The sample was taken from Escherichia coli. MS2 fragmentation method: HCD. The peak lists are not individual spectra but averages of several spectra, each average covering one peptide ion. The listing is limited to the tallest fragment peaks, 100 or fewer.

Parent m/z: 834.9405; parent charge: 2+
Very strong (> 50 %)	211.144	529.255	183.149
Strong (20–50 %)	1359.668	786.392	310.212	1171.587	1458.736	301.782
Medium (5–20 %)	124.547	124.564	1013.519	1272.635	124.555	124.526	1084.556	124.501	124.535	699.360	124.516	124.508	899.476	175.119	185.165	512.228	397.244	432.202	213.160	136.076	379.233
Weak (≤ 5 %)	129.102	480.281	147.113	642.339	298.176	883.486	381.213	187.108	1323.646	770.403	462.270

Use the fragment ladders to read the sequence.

The precursor at m/z 834.9405 with charge 2+ has a neutral mass of 1667.866 Da.

The y-ion series, read from the C-terminus, with a start of 19.018 (water plus a proton):
y1 175.119: +156.101 = R
y3 432.202: +257.083 = a gap that could be E + Q
y4 529.255: +97.053 = P
y5 642.339: +113.084 = L/I
y6 699.360: +57.021 = G
y7 786.392: +87.032 = S
y8 899.476: +113.084 = L/I
y9 1013.519: +114.043 = N
y10 1084.556: +71.037 = A
y11 1171.587: +87.031 = S
y12 1272.635: +101.048 = T
y13 1359.668: +87.033 = S
y14 1458.736: +99.068 = V
Step from the last y ion to MH+: 210.14 = a gap that could be L/I + P

b series, read from the N-terminus, beginning at a proton (1.007):
b2 211.144: +210.137 = a gap that could be L/I + P
b3 310.212: +99.068 = V
b4 397.244: +87.032 = S
b 770.403: +373.159 = an unread stretch
b 883.486: +113.083 = L/I

Result: [210.137]VSTSANLSGLP[257.083]R, incomplete where a mass is shown. L stands for leucine or isoleucine, which have the same mass.

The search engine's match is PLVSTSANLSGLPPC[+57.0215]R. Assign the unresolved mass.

Gap 210.137 -> PL (210.137)
Gap 257.083 -> PC[+57.0215] (257.083)
Its calculated mass is 1667.866 Da, and the precursor gives 1667.866.

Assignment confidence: very strong
Ions assigned: 211.144 b2, 529.255 y4, 183.149 a2, 1359.668 y13, 786.392 y7, 310.212 b3, 1171.587 y11, 1458.736 y14, 1013.519 y9, 1272.635 y12, 1084.556 y10, 699.360 y6, 899.476 y8, 175.119 y1, 185.165 int LV-28, 512.228 y4-17, 397.244 b4, 432.202 y3, 213.160 int LV, 379.233 b4-18, 480.281 b5-18, 642.339 y5, 883.486 b9, 187.108 int VS, 770.403 b8